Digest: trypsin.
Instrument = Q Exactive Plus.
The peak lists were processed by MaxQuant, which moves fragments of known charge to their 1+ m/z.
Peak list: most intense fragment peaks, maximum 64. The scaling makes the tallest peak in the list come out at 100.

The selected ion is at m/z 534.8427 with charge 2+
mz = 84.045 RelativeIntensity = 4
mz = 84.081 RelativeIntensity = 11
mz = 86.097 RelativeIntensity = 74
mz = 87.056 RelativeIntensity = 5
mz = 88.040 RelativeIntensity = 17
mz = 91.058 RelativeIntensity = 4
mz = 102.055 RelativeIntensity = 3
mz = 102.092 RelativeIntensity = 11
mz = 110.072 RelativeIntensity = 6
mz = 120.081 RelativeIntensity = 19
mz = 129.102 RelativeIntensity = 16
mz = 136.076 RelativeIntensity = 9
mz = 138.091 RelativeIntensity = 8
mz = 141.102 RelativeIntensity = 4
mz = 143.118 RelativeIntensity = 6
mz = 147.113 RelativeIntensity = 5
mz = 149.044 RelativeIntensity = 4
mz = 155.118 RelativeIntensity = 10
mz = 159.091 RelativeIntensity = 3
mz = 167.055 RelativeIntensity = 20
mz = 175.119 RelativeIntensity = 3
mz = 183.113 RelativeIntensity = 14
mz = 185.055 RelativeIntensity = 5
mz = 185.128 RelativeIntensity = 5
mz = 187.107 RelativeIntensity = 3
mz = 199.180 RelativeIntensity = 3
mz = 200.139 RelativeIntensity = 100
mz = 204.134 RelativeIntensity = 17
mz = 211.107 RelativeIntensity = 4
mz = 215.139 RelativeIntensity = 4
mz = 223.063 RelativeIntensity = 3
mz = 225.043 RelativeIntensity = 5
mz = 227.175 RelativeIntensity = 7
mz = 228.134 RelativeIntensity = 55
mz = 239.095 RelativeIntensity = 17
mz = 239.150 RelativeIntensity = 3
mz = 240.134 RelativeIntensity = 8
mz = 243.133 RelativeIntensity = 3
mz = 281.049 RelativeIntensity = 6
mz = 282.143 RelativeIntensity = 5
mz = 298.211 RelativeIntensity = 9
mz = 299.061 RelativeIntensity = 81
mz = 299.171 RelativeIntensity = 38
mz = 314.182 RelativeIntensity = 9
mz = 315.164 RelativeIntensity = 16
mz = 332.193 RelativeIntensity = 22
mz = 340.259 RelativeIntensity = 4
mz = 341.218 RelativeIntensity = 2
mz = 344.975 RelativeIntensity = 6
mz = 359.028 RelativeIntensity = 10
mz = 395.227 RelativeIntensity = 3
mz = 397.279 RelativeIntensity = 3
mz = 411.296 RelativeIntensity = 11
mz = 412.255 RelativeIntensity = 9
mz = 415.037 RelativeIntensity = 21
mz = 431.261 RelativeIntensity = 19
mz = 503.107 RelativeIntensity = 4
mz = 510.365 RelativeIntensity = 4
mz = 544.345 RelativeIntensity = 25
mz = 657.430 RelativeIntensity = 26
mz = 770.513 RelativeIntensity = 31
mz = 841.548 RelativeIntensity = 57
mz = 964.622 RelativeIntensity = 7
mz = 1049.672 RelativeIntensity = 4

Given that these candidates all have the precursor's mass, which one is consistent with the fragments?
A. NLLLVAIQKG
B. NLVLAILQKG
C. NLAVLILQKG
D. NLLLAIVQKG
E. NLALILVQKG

Candidate E: NLALILVQKG. Matched ions (b and y): 5 for A, 4 for B, 6 for C, 7 for D and 10 for E.

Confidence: 99%
Peak annotations:
a2: 200.139
L/I immonium: 86.097
y8: 841.548
b2: 228.134
b3: 299.171
y7: 770.513
y6: 657.430
y5: 544.345
y3: 332.193
y4: 431.261
y2: 204.134
y3-NH3: 315.164
LALI internal: 411.296
K-NH3 immonium: 84.081
LAL internal: 298.211
b4: 412.255
y3-H2O: 314.182
LI internal: 227.175
LA internal: 185.128
b3-NH3: 282.143
a1: 87.056
LIL internal: 340.259
b2-NH3: 211.107
Q-NH3 immonium: 84.045
y2-NH3: 187.107
LI-CO internal: 199.180
b4-NH3: 395.227
LVQ internal: 341.218